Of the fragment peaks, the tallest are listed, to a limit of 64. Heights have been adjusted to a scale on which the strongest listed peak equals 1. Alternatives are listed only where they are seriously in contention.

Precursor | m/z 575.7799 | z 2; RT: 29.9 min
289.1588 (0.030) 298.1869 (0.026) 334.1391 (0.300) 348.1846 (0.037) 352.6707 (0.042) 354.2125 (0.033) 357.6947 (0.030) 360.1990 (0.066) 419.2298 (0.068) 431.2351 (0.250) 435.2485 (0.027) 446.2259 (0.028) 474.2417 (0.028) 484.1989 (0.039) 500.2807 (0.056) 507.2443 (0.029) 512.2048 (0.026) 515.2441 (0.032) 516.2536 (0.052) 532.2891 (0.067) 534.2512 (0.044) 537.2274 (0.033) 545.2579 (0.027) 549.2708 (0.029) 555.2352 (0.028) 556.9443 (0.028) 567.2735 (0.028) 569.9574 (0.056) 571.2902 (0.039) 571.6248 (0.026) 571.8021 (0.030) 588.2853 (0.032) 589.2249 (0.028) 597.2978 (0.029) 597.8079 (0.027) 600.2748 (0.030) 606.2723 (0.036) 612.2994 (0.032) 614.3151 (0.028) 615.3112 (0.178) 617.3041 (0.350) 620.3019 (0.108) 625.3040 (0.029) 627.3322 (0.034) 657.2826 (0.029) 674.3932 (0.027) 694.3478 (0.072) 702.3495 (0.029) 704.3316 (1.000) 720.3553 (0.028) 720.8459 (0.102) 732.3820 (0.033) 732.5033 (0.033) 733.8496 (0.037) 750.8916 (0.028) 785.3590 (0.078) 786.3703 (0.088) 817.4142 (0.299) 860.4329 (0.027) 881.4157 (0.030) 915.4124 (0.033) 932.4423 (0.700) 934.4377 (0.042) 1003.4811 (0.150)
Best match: FADLSE(+57.02)AANR
Match confidence: 90%
Competing matches: none
Modified residues: carbamidomethylation on E6; Molecular formula: C48H75N15O18; Intensity explained: 61%; Bonds covered: 8 of 9; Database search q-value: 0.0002; Protein: Vimentin (VIM, P08670); Location: 295-304; Taxon: Homo sapiens
Peak identities:
y2: 289.1588
b3: 334.1391
y6^2: 352.6707
y3: 360.1990
y4: 431.2351
b5: 534.2512
y5-17: 600.2748
y5: 617.3041
y6: 704.3316
y7: 817.4142
y8-17: 915.4124
y8: 932.4423
y9: 1003.4811

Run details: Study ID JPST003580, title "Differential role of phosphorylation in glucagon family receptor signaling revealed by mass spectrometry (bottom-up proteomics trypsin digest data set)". The sample comes from Homo sapiens. Sample details: strain: FreeStyle 293-F; material: cells; treatment: vehicle (DMSO); time: 10 min. Protein cleavage by trypsin.